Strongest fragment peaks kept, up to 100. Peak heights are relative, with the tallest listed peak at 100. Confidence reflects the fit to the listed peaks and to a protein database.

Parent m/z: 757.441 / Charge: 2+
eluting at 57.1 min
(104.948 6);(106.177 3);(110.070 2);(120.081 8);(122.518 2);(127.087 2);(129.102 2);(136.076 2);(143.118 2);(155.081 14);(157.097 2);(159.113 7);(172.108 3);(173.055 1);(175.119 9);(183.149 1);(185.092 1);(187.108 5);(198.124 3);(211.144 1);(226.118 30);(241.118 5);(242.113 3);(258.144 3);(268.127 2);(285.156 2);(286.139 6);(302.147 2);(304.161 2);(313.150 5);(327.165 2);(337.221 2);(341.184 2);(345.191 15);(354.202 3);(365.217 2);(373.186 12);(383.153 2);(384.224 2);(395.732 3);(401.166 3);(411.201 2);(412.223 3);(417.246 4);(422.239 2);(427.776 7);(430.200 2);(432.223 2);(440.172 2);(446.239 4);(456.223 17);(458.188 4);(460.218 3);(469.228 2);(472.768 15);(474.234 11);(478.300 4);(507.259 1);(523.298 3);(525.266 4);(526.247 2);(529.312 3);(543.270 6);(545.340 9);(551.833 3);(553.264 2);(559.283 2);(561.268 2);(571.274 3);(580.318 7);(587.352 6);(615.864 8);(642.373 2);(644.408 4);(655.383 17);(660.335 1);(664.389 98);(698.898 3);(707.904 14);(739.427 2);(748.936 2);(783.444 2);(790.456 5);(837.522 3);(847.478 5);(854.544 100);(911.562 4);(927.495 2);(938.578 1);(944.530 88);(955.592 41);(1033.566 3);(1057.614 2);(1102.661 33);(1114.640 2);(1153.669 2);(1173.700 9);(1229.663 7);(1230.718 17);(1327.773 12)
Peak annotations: 120.081 -> Imm-F | 127.087 -> internal PG-CO | 155.081 -> internal PG | 157.097 -> internal SP-CO | 159.113 -> a2 | 175.119 -> y1 | 183.149 -> internal PL-CO | 185.092 -> internal SP | 187.108 -> b2 | 211.144 -> internal PL | 226.118 -> internal PGA | 242.113 -> internal SPG | 304.161 -> y2 | 313.150 -> internal SPGA | 341.184 -> b4 | 373.186 -> internal PGAF | 384.224 -> a5 | 412.223 -> b5 | 417.246 -> y3 | 427.776 -> y7^2 | 474.234 -> internal PGAFT | 478.300 -> y8^2 | 545.340 -> y4 | 551.833 -> y9^2 | 559.283 -> b6 | 587.352 -> y10^2 | 615.864 -> y11^2 | 644.408 -> y5 | 655.383 -> y12-H2O^2 | 660.335 -> b7 | 664.389 -> y12^2 | 698.898 -> y13-H2O^2 | 707.904 -> y13^2 | 837.522 -> y7-NH3 | 854.544 -> y7 | 955.592 -> y8 | 1102.661 -> y9 | 1173.700 -> y10 | 1230.718 -> y11 | 1327.773 -> y12
Top hit: VSPGAFTPLVKLER
Probability correct: 99%
Could also be: none
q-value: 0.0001
Source protein: Decorin (DCN, P07585)
Position in protein: 120-133
Organism: Homo sapiens
Residues whose order the peaks leave open: P8-L9

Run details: The sample comes from Homo sapiens. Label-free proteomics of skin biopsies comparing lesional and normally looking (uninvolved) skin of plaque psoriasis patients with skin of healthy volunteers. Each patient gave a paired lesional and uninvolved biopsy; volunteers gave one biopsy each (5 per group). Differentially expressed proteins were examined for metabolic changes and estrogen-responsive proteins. For digestion, trypsin was used. MS2 spectra: HCD, acquired on Q Exactive.